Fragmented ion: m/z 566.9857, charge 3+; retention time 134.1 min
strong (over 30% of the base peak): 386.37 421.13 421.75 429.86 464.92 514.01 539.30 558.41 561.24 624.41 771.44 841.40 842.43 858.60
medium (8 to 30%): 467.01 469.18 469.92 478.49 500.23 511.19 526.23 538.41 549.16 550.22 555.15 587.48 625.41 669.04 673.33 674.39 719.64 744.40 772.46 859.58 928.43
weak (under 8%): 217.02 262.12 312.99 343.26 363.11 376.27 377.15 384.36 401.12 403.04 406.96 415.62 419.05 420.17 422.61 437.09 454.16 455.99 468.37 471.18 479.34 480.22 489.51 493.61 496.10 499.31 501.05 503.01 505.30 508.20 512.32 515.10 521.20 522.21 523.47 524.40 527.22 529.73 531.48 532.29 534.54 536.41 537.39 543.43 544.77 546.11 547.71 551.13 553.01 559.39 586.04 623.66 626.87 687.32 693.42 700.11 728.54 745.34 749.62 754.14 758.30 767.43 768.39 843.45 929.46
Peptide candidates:
* (tmt)-IPAIFSPAFYTSR, 99%
Elemental formula: C79[13C]4H124N17[15N]O20; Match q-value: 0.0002; Organism: Homo sapiens; Neutral mass: 1697.935 Da; Order not fixed by the main ion series: P2-A3, S12-R13
Annotated peaks: 262.12 (y2) | 343.26 (b1) | 363.11 (y3) | 421.13 (y7(2+)) | 429.86 (b6(2+)) | 464.92 (y8(2+)) | 469.18 (b7-H2O(2+)) | 478.49 (b7(2+)) | 508.20 (y4-H2O) | 511.19 (b3) | 514.01 (b8(2+)) | 526.23 (y4) | 527.22 (y4 iso1) | 538.41 (y9(2+)) | 561.24 (precursor-H2O(3+)) | 587.48 (b9(2+)) | 624.41 (b4) | 625.41 (b4 iso1) | 669.04 (b10(2+)) | 673.33 (y5) | 674.39 (y5 iso1) | 719.64 (b11(2+)) | 744.40 (y6) | 745.34 (y6 iso1) | 771.44 (b5) | 772.46 (b5 iso1) | 841.40 (y7) | 842.43 (y7 iso1) | 858.60 (b6) | 859.58 (b6 iso1) | 928.43 (y8) | 929.46 (y8 iso1)

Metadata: The sample under study is from Homo sapiens. Sample details: fraction: 17. Proteins were digested with trypsin. Data were collected with CID fragmentation on Orbitrap Fusion Lumos. Fragment m/z values are accurate only to about 0.5.